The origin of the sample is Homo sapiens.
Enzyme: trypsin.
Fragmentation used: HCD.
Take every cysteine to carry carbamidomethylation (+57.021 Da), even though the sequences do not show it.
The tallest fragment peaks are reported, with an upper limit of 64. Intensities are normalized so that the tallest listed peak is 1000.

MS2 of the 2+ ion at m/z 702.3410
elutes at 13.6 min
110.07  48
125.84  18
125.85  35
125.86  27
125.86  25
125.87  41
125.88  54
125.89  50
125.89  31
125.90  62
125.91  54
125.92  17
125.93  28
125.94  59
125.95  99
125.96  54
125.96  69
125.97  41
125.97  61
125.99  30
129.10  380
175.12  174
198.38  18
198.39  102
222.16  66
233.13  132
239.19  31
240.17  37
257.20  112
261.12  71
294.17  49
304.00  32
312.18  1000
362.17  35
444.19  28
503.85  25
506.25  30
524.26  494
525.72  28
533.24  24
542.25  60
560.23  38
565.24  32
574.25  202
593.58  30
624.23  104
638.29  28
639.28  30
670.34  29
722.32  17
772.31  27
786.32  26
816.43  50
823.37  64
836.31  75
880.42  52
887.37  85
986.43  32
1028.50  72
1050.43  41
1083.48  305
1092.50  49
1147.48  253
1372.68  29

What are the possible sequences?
{"KKPYTM[Oxidation]DPDHR": "confident, 99%"}

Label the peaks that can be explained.
312.18 y2, 524.26 y4, 1083.48 y9-CH4SO, 1147.48 y9, 574.25 y9^2+, 175.12 y1, 233.13 internal-PY-CO, 257.20 b2, 624.23 internal-PYTM[Oxidation]D, 887.37 y7, 1028.50 b9-CH4SO, 261.12 internal-PY, 823.37 y7-CH4SO, 542.25 y9-CH4SO^2+, 880.42 b7, 816.43 b7-CH4SO, 294.17 y2-H2O, 1092.50 b9, 110.07 immonium H, 1050.43 y8, 240.17 b2-NH3, 362.17 internal-PYT, 986.43 y8-CH4SO, 565.24 y9-H2O^2+, 239.19 b2-H2O, 639.28 y5, 506.25 y4-H2O, 670.34 p-CH4SO^2+, 638.29 y10^2+, 444.19 y7^2+, 525.72 y8^2+, 786.32 y6, 722.32 y6-CH4SO